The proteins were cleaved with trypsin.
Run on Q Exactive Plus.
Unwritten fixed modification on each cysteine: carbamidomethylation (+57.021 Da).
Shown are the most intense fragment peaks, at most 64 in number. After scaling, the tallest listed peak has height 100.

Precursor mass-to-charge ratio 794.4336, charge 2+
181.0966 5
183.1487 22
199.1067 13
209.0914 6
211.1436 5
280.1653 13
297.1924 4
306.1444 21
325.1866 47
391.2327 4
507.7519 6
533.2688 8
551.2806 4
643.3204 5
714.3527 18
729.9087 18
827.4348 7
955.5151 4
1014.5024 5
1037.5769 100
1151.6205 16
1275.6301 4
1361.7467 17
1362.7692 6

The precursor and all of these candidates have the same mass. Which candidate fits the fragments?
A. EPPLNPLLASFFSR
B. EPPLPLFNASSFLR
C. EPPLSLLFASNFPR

Candidate A, EPPLNPLLASFFSR. Matching b and y ions: 8 for A, 3 for B and 3 for C.

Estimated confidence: 99%
What each peak is:
ion	m/z
y(5)	643.3204
y(6)	714.3527
y(7)	827.4348
y(9)	1037.5769
y(10)	1151.6205
y(12)	1361.7467
y(13)++	729.9087
b(5)	551.2806
b(2)-H2O	209.0914
b(3)-H2O	306.1444
b(5)-H2O	533.2688
a(2)	199.1067
internal PL-CO	183.1487
internal PL	211.1436
internal PLN	325.1866